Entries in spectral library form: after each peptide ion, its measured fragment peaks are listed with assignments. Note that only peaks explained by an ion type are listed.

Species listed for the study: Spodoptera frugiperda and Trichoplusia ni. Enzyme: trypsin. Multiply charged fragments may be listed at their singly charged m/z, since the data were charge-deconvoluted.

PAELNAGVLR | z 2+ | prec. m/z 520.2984
129.103[2] internal GV-CO
141.103[27] a2+
157.097[1] internal GV
169.097[36] b2+
175.119[8] y1+
201.087[3] internal AE
243.135[1] internal EL
270.145[3] a3+
271.177[2] y2-NH3+
288.204[4] y2+
298.140[40] b3+
383.230[4] a4+
387.271[2] y3+
411.225[8] b4+
444.293[20] y4+
508.242[4] b5-NH3+
511.294[3] p-H2O++
515.330[21] y5+
525.265[3] b5+
596.299[2] b6+
612.349[3] y6-NH3+
629.374[58] y6+
725.429[1] y7-NH3+
742.458[54] y7+
853.486[12] y8-H2O+
871.500[100] y8+
924.526[2] y9-H2O+
925.513[3] y9-NH3+
942.538[100] y9+
P(correct): 99%

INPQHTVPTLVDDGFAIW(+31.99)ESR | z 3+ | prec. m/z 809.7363
120.081[15] immonium F
175.119[11] y1+
228.134[20] b2+
262.152[18] y2+
288.083[9] internal DDG
294.182[9] internal PTL-H2O
312.192[15] internal PTL
391.194[5] y3+
592.235[28] y4-NH3+
609.263[35] y4+
691.354[11] b6+
722.344[57] y5+
772.411[29] b7-H2O+
790.422[50] b7+
793.384[89] y6+
940.452[31] y7+
970.515[21] b9-H2O+
971.496[7] b9-NH3+
988.524[18] b9+
997.475[71] y8+
1083.595[9] b10-H2O+
1101.597[15] b10+
1112.502[48] y9+
1227.527[100] y10+
1326.598[35] y11+
1637.791[10] y14+
P(correct): 90%

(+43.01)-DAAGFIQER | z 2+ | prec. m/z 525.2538
120.081[6] immonium F
159.040[6] b1+
175.119[13] y1+
230.077[41] b2+
242.151[6] internal IQ
283.105[3] b3-H2O+
301.114[11] b3+
358.138[13] b4+
432.220[16] y3+
505.202[4] b5+
545.308[26] y4+
692.376[20] y5+
749.395[100] y6+
820.434[30] y7+
891.468[5] y8+
P(correct): 90%